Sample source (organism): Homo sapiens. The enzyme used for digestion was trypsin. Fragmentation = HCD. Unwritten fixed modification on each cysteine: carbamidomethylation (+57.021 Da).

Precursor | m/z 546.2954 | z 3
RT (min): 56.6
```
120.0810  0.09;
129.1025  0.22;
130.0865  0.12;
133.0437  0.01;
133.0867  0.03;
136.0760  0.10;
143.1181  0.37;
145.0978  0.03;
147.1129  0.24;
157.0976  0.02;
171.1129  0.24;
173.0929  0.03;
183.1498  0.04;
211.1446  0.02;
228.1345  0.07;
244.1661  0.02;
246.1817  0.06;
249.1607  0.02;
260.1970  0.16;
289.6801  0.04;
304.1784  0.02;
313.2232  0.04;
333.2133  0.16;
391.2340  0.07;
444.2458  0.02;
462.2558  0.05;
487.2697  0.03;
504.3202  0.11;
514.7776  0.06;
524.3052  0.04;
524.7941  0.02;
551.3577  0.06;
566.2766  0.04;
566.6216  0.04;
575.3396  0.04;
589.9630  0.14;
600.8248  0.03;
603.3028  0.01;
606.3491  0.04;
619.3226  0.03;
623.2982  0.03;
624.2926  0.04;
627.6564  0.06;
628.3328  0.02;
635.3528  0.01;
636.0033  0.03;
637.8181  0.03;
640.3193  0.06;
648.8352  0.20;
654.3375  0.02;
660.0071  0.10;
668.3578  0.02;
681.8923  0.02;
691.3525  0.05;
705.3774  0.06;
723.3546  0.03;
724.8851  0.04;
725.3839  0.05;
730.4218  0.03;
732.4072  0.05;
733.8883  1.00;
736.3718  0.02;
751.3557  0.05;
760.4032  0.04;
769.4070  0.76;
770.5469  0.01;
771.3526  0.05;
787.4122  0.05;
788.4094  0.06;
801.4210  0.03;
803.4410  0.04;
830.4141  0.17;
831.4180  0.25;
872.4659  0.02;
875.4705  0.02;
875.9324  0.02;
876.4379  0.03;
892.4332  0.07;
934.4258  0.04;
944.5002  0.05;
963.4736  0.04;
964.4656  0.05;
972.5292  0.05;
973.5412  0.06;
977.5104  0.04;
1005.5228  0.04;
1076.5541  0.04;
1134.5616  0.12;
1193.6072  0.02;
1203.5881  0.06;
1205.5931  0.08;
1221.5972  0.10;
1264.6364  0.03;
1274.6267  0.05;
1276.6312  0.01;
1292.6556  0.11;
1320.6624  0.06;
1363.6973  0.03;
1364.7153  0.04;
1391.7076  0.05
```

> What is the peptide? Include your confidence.
VAGIYRELCLESVK
Certainty: 99%

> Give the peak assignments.
y(1)-H2O at 129.1025 | y(1)-NH3 at 130.0865 | immonium C(cam) at 133.0437 | immonium Y at 136.0760 | a(2) at 143.1181 | y(1) at 147.1129 | b(2) at 171.1129 | b(3) at 228.1345 | y(2) at 246.1817 | y(3) at 333.2133 | y(4)-H2O at 444.2458 | y(4) at 462.2558 | y(5) at 575.3396 | y(10)-NH3²⁺ at 640.3193 | y(10)²⁺ at 648.8352 | y(11)²⁺ at 705.3774 | y(12)-H2O²⁺ at 724.8851 | y(12)-H2O²⁺ iso1 at 725.3839 | y(12)²⁺ at 733.8883 | y(13)-H2O²⁺ at 760.4032 | y(13)²⁺ at 769.4070 | a(12) at 1363.6973 | b(12) at 1391.7076

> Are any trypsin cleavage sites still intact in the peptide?
1 (after R6).

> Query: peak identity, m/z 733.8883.
The peak at m/z 733.8883 is assigned to y(12)²⁺, which represents the last 12 residues (GIYRELCLESVK), charge 2+.